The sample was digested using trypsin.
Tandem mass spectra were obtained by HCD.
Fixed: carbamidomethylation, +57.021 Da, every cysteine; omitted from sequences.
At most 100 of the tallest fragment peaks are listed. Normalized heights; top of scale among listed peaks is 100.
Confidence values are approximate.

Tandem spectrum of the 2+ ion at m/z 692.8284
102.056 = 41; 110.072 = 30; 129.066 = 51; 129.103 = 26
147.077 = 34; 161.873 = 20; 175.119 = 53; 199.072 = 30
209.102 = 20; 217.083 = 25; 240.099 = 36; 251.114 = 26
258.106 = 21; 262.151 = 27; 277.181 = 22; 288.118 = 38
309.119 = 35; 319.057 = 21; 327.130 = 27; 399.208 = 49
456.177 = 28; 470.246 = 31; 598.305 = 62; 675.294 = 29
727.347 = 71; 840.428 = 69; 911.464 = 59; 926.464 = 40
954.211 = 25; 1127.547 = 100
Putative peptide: EQSEALEQAHSR - 0.99
Molecular formula: C55H89N19O23
Calculated monoisotopic mass: 1383.6379 Da
Error: +3.2 ppm
Cleavages seen: 9 of 11
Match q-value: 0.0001
Observed mass: 1383.642 Da
Order not fixed by the main ion series: E1-Q2, S3-E4
Assignments: 102.056 -> a1, 110.072 -> imm H, 175.119 -> y1, 199.072 -> int(SE-18), 209.102 -> int(AH), 217.083 -> int(SE), 240.099 -> b2-18, 258.106 -> b2, 262.151 -> y2, 288.118 -> int(SEA), 327.130 -> b3-18, 399.208 -> y3, 456.177 -> b4-18, 470.246 -> y4, 598.305 -> y5, 727.347 -> y6, 840.428 -> y7, 911.464 -> y8, 1127.547 -> y10